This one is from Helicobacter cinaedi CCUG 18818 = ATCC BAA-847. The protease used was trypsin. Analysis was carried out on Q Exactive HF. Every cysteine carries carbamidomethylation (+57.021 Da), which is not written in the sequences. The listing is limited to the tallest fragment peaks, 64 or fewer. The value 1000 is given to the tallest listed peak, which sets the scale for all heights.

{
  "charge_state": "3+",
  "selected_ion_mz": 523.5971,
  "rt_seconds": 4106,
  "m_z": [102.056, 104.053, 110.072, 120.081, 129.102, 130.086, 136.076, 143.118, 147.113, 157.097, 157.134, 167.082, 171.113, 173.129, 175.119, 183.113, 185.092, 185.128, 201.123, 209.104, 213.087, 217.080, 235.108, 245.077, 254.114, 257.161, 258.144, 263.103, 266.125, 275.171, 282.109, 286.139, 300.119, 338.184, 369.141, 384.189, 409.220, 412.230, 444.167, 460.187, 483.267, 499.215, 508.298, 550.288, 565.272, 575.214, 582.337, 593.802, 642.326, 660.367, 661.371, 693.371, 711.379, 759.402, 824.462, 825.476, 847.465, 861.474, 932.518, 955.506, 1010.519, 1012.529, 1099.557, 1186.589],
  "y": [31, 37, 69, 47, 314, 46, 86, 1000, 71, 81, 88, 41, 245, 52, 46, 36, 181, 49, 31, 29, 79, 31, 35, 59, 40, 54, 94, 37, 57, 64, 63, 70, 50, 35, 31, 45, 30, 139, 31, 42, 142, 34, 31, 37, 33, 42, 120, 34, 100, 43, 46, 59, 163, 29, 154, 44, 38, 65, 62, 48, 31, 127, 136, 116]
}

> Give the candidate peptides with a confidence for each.
GIDPSSGMLEVAHQK [99%]

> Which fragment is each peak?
{"102.06": "immonium E", "104.05": "immonium M", "110.07": "immonium H", "129.10": "y1-H2O", "130.09": "y1-NH3", "143.12": "a2", "147.11": "y1", "157.10": "int(PS-CO)", "167.08": "int(PS-H2O)", "171.11": "b2", "185.09": "int(PS)", "209.10": "int(AH)", "213.09": "int(DP)", "257.16": "y2-H2O", "258.14": "a3", "266.13": "int(HQ)", "275.17": "y2", "282.11": "int(DPS-H2O)", "286.14": "b3", "300.12": "int(DPS)", "412.23": "y3", "460.19": "int(PSSGM)", "483.27": "y4", "550.29": "y10++", "582.34": "y5", "593.80": "y11++", "642.33": "y12++", "693.37": "y6-H2O", "711.38": "y6", "824.46": "y7", "955.51": "y8", "1012.53": "y9", "1099.56": "y10", "1186.59": "y11"}

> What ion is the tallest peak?
The peak at m/z 143.118 comes from a2, that is, the first 2 residues (GI), charge 1+, minus CO.